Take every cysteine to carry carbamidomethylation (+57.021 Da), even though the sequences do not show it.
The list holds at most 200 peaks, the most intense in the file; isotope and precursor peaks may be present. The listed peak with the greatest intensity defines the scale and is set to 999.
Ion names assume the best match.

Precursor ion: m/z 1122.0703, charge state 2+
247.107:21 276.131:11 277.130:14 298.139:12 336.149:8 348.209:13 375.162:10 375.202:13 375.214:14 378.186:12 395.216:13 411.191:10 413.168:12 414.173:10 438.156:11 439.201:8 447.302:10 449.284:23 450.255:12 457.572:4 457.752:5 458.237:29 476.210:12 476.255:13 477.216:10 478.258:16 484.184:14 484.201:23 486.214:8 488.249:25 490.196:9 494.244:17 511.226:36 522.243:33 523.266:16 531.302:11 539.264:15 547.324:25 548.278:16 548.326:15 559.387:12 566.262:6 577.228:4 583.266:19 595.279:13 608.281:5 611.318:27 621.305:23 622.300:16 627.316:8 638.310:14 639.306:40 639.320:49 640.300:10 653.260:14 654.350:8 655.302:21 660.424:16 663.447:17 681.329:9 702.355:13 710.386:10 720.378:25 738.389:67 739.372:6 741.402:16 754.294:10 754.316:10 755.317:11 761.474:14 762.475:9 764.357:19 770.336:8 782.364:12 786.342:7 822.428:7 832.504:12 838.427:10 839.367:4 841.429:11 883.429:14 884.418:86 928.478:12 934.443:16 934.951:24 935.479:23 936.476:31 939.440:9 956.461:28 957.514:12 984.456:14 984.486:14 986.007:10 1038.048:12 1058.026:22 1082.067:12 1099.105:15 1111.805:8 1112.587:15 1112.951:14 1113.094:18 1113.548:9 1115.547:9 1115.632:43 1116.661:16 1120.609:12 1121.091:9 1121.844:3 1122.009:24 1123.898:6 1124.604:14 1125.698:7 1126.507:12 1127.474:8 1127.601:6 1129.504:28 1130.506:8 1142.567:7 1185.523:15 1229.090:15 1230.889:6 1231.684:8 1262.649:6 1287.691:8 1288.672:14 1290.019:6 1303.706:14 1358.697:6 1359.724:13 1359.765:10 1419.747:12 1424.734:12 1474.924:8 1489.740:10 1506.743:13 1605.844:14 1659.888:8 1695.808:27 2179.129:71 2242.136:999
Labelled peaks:
276.131: b3
375.202: b4
458.237: b5-H2O
476.255: b5
559.387: y5
611.318: a6
621.305: b6-H2O
639.320: b6
660.424: y6
710.386: a7
720.378: b7-H2O
738.389: b7
761.474: y7
762.475: y7 13C
832.504: y8
934.951: y18 2+
956.461: b9
984.486: y19 2+
1058.026: y20 2+
1113.548: p-NH3 2+
1115.632: y11
1287.691: y13
1358.697: y14
Match: AGFVTYVM[Oxidation]AGDPDAATTLSVLK
Match probability: 0.99
Theoretical neutral mass: 2242.1191 Da
Precursor mass error: +3.1 ppm
Share of listed intensity explained: 15%
Cleavages seen: 13 of 21
Taxon: Caulobacter vibrioides
Neutral mass: 2242.126 Da
Residues whose order the peaks leave open: A1-G2, G10-D11, P12-A14, L18-K22
Further peaks fit a co-eluting peptide: APEADVAGATGANGVAELVVTATR, charge 2, m/z 1120.58; its peaks: b3 298.139, b5 484.201, b6 583.266, b9 782.364

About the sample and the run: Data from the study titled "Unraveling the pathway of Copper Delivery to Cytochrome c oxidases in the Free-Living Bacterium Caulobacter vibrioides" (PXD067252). Derived from Caulobacter vibrioides NA1000. Sample details: strain: NA1000; material: whole cells. Protease: trypsin. Instrument = timsTOF Pro.